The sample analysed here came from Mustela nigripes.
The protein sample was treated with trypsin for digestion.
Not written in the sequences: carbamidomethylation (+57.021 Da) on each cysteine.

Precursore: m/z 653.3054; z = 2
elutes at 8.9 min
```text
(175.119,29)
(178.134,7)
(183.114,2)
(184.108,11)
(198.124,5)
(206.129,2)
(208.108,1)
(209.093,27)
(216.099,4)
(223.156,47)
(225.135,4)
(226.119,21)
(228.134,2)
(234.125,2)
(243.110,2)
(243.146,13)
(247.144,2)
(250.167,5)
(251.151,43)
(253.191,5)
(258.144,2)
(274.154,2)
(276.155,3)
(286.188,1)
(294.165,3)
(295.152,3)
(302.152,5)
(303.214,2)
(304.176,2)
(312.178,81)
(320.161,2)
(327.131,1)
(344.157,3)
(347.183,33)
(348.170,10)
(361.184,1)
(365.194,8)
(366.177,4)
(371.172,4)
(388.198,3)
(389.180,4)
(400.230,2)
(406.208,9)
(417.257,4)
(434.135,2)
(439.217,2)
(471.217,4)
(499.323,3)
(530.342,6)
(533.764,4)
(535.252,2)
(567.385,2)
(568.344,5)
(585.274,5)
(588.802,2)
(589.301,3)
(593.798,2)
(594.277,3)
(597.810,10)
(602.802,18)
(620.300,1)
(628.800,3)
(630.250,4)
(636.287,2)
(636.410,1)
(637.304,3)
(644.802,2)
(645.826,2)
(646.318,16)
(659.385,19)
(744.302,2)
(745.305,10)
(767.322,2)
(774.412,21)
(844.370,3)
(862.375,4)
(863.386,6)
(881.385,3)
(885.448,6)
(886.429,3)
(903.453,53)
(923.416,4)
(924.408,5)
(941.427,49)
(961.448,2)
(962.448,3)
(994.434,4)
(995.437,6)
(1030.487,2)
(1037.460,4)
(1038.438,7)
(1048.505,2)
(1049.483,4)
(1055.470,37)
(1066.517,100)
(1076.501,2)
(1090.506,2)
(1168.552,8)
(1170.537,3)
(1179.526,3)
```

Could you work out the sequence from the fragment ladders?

From precursor m/z 653.3054 and charge 2+, the neutral mass comes to 1304.596 Da.

y ladder, starting at 19.018 for water plus a proton, read from the C-terminus:
y1 175.119: +156.101 = R
y2 312.178: +137.059 = H
y(n) 585.274: +273.096 = a gap that could be C(+57.02) + L/I, or S + W
y(n) 745.305: +160.031 = C(+57.02)
y(n) 844.370: +99.065 = V
y(n) 941.427: +97.057 = P
y(n) 1055.470: +114.043 = N
y(n) 1168.552: +113.082 = L/I
Remaining mass between the last y ion and MH+: 137.05 = H

From the N-terminus, the b series, with one proton (1.007) as its origin:
b2 251.151: +250.144 = a gap that could be H + L/I
b3 365.194: +114.043 = N
b(n) 994.434: +629.240 = a gap (residues unknown)
Gap from the last b ion to MH+ - H2O: 293.16 = a gap that could be H + R

From these steps alone: HLNPVC[273.096]HR. L is written for L/I.

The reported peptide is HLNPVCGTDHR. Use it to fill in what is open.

273.096: GTD, 273.096 by calculation
The peptide's calculated mass is 1304.604 Da.

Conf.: 0.90
Peak annotations: y(1) 175.119; a(2) 223.156; internal LN 228.134; b(2) 251.151; y(2)-18 294.165; y(2)-17 295.152; y(2) 312.178; b(3)-18 347.183; b(3)-17 348.170; b(3) 365.194; internal CGTD 434.135; y(8)^2 471.217; y(5) 585.274; p-17^2 644.802; y(6) 745.305; y(7) 844.370; y(8)-18 923.416; y(8)-17 924.408; y(8) 941.427; b(9) 994.434; y(9)-18 1037.460; y(9)-17 1038.438; y(9) 1055.470; y(10) 1168.552